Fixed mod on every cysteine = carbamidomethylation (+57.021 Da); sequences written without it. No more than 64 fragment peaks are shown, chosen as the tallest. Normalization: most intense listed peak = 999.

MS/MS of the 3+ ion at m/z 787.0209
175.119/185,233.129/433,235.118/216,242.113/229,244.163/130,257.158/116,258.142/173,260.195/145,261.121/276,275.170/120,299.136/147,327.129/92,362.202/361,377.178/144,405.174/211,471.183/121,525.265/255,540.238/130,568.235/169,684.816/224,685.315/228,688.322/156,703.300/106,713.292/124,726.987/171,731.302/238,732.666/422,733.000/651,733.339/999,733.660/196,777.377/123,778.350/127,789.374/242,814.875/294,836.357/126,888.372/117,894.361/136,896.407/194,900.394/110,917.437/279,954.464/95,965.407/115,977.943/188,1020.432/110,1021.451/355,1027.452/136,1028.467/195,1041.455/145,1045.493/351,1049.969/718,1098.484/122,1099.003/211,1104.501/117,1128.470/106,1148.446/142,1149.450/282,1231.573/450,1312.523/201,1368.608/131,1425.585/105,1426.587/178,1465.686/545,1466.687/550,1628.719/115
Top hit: YPGSYYYPHWQQTYYSQK
P(correct): 99%
PTMs: none
Molecular formula: C114H143N25O31
Theoretical neutral mass: 2358.0382 Da
Share of listed intensity explained: 75%
Bond coverage: 16 of 17
Source protein: Uncharacterized protein (A0A7M7G0T6)
Species: Nasonia vitripennis
Order taken from the database: Q17-K18
Matched peaks: {"275.170": "y2+ +QK", "362.202": "y3+ +S", "525.265": "y4+ +Y", "688.322": "y5+ +Y", "789.374": "y6+ +T", "917.437": "y7+ +Q", "1045.493": "y8+ +Q", "1231.573": "y9+ +W", "1368.608": "y10+ +H", "684.816": "y10++", "1465.686": "y11+ +P", "733.339": "y11++", "1628.719": "y12+ +Y", "814.875": "y12++", "896.407": "y13++ +Y", "977.943": "y14++ +Y", "1021.451": "y15++ +S", "1049.969": "y16++ +G", "1098.484": "y17++ +P", "261.121": "b2+ +YP", "405.174": "b4+ +GS", "568.235": "b5+ +Y", "731.302": "b6+ +Y", "894.361": "b7+ +Y", "1128.470": "b9+ +PH", "836.357": "b13++", "257.158": "y2-H2O+", "258.142": "y2-NH3+", "900.394": "y7-NH3+", "1028.467": "y8-NH3+", "1041.455": "y16-NH3++", "713.292": "b6-H2O+", "1425.585": "b11-NH3+", "233.129": "a2+", "377.178": "a4+", "540.238": "a5+", "703.300": "a6+", "235.118": "PH internal", "242.113": "PGS internal", "299.136": "YY-CO internal", "327.129": "YY internal", "471.183": "GSYY internal", "685.315": "y10++ isotope", "1426.587": "b11-NH3+ isotope", "1466.687": "y11+ isotope"}

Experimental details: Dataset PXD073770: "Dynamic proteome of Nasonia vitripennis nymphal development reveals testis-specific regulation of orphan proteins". The sample comes from Nasonia vitripennis. Proteolytic enzyme: trypsin. Measured on Q Exactive HF.